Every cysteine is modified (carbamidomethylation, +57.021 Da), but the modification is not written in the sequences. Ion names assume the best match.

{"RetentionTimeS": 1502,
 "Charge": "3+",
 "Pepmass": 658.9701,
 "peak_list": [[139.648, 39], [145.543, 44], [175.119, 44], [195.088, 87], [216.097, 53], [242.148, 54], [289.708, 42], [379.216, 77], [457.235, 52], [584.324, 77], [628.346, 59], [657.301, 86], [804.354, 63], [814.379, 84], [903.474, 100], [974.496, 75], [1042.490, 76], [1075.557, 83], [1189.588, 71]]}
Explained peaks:
- 584.324: y5
- 814.379: y7 +DD
- 457.235: y8++ +V
- 1042.490: y9 +E
- 195.088: b2 +HG
- 657.301: b6
- 804.354: b7 +F
Interpretation: HGYIGEFEEVDDHRSGK
Conf.: 90%
Alternatives: nothing close
Calculated monoisotopic mass: 1973.8868 Da | Matched intensity: 41% | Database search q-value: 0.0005 | Neutral mass: 1973.888 Da | Residues whose order the peaks leave open: H1-G2, Y3-E6, H13-K17

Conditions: Organism(s): Aspergillus brasiliensis CBS 101740. Experimental condition: strain: CBS 101740; material: conidia; treatment: pulsed light; dose: 1.24 J/cm2. Proteolysis: trypsin. Spectra were acquired on Q Exactive HF.